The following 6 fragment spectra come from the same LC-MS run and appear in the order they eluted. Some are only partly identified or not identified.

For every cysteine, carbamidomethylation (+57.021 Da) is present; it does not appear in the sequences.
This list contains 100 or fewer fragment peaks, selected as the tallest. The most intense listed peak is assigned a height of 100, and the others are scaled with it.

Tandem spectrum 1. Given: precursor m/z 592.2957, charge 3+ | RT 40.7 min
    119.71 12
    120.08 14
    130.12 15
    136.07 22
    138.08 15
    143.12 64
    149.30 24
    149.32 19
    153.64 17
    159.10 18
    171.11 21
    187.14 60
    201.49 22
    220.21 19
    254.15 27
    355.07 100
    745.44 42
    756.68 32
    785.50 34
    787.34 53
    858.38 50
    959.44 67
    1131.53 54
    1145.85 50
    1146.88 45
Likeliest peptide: GITITSAATTAAW[Dioxidation]EGHR
Probability correct: 0.35
Annotation:
* 143.12 = a2
* 171.11 = b2
* 254.15 = b3-H2O
* 787.34 = y6
* 858.38 = y7
* 959.44 = y8
* 1131.53 = y10

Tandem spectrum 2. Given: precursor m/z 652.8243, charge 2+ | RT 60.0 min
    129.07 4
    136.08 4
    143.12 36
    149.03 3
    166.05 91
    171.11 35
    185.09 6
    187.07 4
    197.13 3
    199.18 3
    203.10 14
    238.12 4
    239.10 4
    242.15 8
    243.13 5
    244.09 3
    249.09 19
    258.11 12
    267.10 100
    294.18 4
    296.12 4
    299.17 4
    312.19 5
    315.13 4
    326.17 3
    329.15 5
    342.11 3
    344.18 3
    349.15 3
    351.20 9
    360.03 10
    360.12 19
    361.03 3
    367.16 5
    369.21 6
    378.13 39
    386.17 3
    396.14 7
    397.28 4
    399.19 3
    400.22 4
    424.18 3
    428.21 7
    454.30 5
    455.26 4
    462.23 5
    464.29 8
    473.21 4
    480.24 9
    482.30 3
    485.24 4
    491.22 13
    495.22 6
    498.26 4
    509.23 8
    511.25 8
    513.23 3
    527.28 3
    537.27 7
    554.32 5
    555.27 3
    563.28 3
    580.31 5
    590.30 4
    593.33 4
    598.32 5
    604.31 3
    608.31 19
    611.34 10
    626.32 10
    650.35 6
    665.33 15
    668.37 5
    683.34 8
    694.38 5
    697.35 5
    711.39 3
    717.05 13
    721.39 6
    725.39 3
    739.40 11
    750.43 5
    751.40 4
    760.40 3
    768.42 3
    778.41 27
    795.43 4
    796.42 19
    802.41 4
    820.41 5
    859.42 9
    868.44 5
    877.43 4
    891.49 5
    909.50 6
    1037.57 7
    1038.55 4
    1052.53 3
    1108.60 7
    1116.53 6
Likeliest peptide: AVAGEGPTLIETM[Oxidation]
Probability correct: 0.99
Monoisotopic mass: 1303.6330 Da; Error: +0.8 ppm; Matched intensity: 63%; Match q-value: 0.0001; Source protein: Pyruvate dehydrogenase E1 component subunit alpha (pdhA, P60089); Taxon: Staphylococcus aureus
Annotation:
* 129.07 = int(AG)
* 143.12 = a2
* 166.05 = y1
* 171.11 = b2
* 187.07 = int(GE)
* 203.10 = y2-CH4SO
* 242.15 = b3
* 243.13 = int(IE)
* 244.09 = int(GEG)
* 249.09 = y2-H2O
* 258.11 = int(AGE)
* 267.10 = y2
* 294.18 = int(PTL-H2O)
* 299.17 = b4
* 312.19 = int(PTL)
* 315.13 = int(AGEG)
* 326.17 = int(IET-H2O)
* 344.18 = int(IET)
* 369.21 = int(GPTL)
* 378.13 = y3-H2O
* 396.14 = y3
* 400.22 = a5
* 428.21 = b5
* 485.24 = b6
* 491.22 = y4-H2O
* 509.23 = y4
* 554.32 = int(PTLIE)
* 604.31 = y5-H2O
* 665.33 = b8-H2O
* 683.34 = b8
* 768.42 = a9
* 778.41 = b9-H2O
* 796.42 = b9
* 820.41 = y7
* 859.42 = y8-H2O
* 877.43 = y8
* 891.49 = b10-H2O
* 909.50 = b10
* 1038.55 = b11
* 1116.53 = y11-H2O

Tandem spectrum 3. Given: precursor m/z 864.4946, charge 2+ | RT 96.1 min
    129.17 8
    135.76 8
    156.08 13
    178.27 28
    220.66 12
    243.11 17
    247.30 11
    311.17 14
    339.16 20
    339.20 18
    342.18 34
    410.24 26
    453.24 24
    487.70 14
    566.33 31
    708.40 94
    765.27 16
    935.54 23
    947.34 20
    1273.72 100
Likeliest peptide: VGNALPLQNIPVGTVVH
Probability correct: 0.90
Monoisotopic mass: 1726.9730 Da; Error: +1.0 ppm; Matched intensity: 66%; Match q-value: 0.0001; Source protein: Large ribosomal subunit protein uL2 (rplB, P60431); Taxon: Staphylococcus aureus
Annotation:
* 156.08 = y1
* 243.11 = int(QN)
* 339.20 = int(PLQ)
* 342.18 = b4
* 453.24 = int(PLQN)
* 566.33 = int(PLQNI)
* 708.40 = y7
* 935.54 = y9
* 1273.72 = b13

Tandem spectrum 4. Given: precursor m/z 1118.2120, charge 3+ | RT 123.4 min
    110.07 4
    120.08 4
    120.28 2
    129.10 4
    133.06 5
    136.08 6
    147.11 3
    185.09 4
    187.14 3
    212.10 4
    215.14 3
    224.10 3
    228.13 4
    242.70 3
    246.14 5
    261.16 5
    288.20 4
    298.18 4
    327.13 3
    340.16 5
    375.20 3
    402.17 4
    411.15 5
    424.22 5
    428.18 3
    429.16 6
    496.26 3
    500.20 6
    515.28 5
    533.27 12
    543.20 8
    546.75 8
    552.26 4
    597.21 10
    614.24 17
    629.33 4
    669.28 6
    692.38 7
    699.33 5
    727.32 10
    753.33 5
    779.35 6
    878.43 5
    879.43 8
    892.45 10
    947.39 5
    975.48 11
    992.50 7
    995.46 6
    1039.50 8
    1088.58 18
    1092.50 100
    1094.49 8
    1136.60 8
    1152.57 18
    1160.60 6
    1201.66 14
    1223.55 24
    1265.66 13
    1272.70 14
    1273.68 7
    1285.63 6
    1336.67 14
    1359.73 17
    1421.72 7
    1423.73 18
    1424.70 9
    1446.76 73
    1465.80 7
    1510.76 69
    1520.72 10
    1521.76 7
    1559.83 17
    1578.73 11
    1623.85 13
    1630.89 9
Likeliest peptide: SAINFIGMGVSGGEIGALTGPSLMPGGQEEAYNK
Probability correct: 0.90
Monoisotopic mass: 3351.6115 Da; Error: +0.8 ppm; Matched intensity: 26%; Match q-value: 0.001; Source protein: 6-phosphogluconate dehydrogenase, decarboxylating (gnd, Q931R3); Taxon: Staphylococcus aureus
Annotation:
* 120.08 = immonium F
* 129.10 = y1-H2O
* 136.08 = immonium Y
* 147.11 = y1
* 212.10 = int(PGG)
* 261.16 = y2
* 298.18 = int(PSL)
* 340.16 = int(PGGQ)
* 375.20 = int(INF)
* 424.22 = y3
* 533.27 = b5
* 546.75 = y10^2
* 629.33 = b6-NH3
* 753.33 = y6
* 995.46 = y9
* 1092.50 = y10
* 1223.55 = y11
* 1520.72 = y14

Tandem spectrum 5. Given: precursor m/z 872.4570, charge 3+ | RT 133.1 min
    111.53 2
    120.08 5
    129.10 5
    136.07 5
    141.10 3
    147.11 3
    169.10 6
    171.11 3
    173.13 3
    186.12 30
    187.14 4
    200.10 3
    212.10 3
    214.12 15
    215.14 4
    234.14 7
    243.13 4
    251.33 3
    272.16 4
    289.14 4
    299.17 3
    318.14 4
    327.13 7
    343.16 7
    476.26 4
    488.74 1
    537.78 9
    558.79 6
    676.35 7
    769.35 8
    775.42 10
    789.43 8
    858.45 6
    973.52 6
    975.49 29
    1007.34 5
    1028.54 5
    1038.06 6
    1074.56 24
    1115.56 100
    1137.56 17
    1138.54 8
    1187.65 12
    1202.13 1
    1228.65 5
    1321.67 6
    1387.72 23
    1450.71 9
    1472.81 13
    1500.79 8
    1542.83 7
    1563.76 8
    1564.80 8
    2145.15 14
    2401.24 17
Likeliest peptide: NVEQAGAVALVLEAIPNDLAEEISK + a sodium ion in place of a proton (+21.982 Da) (site open)
Probability correct: 0.90
Source protein: 3-methyl-2-oxobutanoate hydroxymethyltransferase (panB, Q931E6); Taxon: Staphylococcus aureus
Annotation:
* 129.10 = y1-H2O
* 147.11 = y1
* 171.11 = int(AV)
* 186.12 = a2
* 200.10 = int(QA)
* 214.12 = b2
* 215.14 = int(EI-CO)
* 234.14 = y2
* 243.13 = int(EI)
* 327.13 = int(PND)
* 343.16 = b3
* 476.26 = y4
* 676.35 = y6
* 789.43 = y7
* 973.52 = y18^2
* 1028.54 = y20-H2O^2
* 1115.56 = y10
* 1228.65 = y11
* 1387.72 = b14
* 1450.71 = y13
* 1472.81 = a15
* 1500.79 = b15
* 1563.76 = y14
* 2145.15 = y21

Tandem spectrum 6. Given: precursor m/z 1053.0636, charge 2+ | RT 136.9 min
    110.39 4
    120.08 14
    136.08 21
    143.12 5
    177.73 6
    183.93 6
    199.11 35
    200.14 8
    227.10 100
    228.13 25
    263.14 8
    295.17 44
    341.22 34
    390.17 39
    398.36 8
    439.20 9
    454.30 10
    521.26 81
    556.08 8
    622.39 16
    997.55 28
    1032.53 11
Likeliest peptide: LNIIVESVEINNFVPEYL
Probability correct: 0.90
Monoisotopic mass: 2104.1092 Da; Error: +1.6 ppm; Matched intensity: 84%; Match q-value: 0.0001; Source protein: Small ribosomal subunit protein uS4 (rpsD, P66562); Taxon: Staphylococcus aureus
Annotation:
* 120.08 = immonium F
* 136.08 = immonium Y
* 199.11 = int(PE-CO)
* 200.14 = a2
* 227.10 = int(PE)
* 228.13 = b2
* 295.17 = y2
* 341.22 = b3
* 390.17 = int(PEY)
* 454.30 = b4
* 521.26 = y4
* 997.55 = b9

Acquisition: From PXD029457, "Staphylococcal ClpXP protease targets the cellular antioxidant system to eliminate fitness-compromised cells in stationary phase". Origin (species): Staphylococcus aureus. Digestion was done with trypsin. Acquisition instrument: Orbitrap Fusion Lumos.